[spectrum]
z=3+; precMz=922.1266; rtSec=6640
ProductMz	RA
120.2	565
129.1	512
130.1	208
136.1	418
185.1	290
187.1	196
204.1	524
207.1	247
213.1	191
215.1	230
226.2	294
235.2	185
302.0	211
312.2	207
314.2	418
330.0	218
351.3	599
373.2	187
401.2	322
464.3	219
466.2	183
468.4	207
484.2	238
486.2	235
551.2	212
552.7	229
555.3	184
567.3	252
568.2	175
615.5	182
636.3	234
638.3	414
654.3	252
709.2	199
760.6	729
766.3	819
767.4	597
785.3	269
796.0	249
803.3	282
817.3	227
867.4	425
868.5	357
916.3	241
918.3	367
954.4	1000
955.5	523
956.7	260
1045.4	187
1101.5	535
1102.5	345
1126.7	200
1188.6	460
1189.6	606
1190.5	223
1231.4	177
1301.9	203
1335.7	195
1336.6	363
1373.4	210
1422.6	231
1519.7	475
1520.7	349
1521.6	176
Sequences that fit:
#1 VDSSTLSLIGSGGAPSFSFSTGASSLFGK	99%
PTMs: none
Molecular formula: C122H190N30O43
Intensity explained: 51%
Bond coverage: 16 of 28
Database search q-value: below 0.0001
Protein: Nuclear pore complex protein Nup50 (nup50.S, Q6DCU3)
Interpreted peaks:
mz,ion
954.4,y10
766.3,y8
760.6,y15(2+)
351.3,y3
120.2,Imm-F
1101.5,y11
204.1,y2
955.5,y10 13C
129.1,y1-H2O
1519.7,y15
1188.6,y12 or y25(2+)
867.4,y9
638.3,y6
1520.7,y15 13C
1102.5,y11 13C
803.3,b8
785.3,b8-H2O
796.0,y16(2+)
1422.6,y14
215.1,b2
464.3,y4
551.2,y5
709.2,y7
187.1,a2 or y2-NH3
1335.7,y13

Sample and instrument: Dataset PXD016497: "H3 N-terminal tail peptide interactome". organism=Xenopus laevis. The study asks why the histone variant H3.3, and in particular its serine 31, is required for Xenopus gastrulation. Biotinylated H3.3 N-terminal tail peptides (wild type, S31A, phospho-mimic S31D) were used as baits in pull-downs from interphase or mitotic Xenopus egg extracts to identify proteins attracted or repelled by the S31 change. Sample conditions: material: egg extract; extract: biotinylated H3.3 N-terminal tail peptide pull-down, streptavidin beads. Proteins were proteolysed with trypsin. Fragmentation was carried out by HCD, with Orbitrap Fusion as the instrument. Fragment m/z values are accurate only to about 0.5.